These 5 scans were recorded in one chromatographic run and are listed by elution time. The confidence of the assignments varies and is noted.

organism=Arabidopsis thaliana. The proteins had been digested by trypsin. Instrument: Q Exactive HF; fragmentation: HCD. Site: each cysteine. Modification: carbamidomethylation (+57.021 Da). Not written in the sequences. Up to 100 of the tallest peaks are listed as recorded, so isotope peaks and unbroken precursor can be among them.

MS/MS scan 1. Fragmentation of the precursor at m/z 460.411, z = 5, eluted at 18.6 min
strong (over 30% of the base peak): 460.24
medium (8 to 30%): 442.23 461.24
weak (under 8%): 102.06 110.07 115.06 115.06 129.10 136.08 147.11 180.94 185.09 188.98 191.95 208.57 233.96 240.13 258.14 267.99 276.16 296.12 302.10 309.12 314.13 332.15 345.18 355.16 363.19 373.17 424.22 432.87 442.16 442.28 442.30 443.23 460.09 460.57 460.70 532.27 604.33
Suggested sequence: not identified

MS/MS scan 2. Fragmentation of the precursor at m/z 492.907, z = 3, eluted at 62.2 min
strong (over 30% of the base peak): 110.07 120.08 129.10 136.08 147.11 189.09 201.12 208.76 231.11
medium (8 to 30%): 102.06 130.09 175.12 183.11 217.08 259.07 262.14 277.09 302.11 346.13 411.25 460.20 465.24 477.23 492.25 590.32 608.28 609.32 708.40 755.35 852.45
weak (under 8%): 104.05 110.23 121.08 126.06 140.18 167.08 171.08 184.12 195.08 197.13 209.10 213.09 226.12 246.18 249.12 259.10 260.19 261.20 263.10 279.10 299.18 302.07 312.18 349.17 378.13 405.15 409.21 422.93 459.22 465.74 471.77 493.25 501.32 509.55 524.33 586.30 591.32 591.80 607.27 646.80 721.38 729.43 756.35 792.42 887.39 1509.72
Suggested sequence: KYFFDGEIQSDK (90%)
Cleavages seen: 6 of 11; Order taken from the database: K1-F4, D5-E7
Fragment matches: 102.06 is immonium E, 120.08 is immonium F, 121.08 is immonium F isotope, 129.10 is y1-18, 130.09 is y1-17, 136.08 is immonium Y, 147.11 is y1, 262.14 is y2, 349.17 is y3, 459.22 is y4-18, 460.20 is y4-17, 477.23 is y4, 586.30 is b4, 590.32 is y5, 608.28 is b10(2+), 887.39 is b7

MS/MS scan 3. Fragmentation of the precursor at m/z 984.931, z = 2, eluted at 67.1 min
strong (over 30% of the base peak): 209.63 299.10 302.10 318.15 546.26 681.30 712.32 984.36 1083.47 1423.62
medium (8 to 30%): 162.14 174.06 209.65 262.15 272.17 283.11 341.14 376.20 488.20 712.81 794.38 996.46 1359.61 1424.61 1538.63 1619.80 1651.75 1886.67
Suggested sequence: no reliable match

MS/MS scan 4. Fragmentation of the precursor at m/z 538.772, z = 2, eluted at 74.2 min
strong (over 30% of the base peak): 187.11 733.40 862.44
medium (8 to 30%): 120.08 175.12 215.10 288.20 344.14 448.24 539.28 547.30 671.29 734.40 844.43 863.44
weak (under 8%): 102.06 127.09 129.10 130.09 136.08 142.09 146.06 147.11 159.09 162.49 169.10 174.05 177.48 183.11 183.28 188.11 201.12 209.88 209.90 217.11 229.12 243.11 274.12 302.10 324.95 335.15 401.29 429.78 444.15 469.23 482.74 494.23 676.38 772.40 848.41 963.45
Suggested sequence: VDEGM[+15.9949]QLLR (85%)
Cleavages seen: 6 of 8; Order taken from the database: V1-D2, M5-Q6
Fragment matches: 102.06 is immonium E, 175.12 is y1, 187.11 is a2, 188.11 is a2 isotope, 215.10 is b2, 288.20 is y2, 302.10 is DEG internal, 344.14 is b3, 401.29 is y3, 676.38 is y5, 733.40 is y6, 734.40 is y6 isotope, 844.43 is y7-18, 862.44 is y7, 863.44 is y7 isotope

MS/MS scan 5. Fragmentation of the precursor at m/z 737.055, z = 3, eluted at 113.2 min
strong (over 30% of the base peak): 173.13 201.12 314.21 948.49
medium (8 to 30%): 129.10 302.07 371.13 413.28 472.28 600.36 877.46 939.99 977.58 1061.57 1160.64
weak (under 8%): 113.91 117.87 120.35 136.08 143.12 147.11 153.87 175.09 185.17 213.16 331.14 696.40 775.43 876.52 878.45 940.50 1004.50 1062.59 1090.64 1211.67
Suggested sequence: SIIVIEDIDCSFDLTGKRK (70%)
Fragment matches: 129.10 is y1-18, 147.11 is y1, 173.13 is a2, 185.17 is IV-28 internal, 201.12 is b2, 213.16 is IV internal, 314.21 is b3, 413.28 is b4, 948.49 is y16(2+), 1061.57 is y18(2+)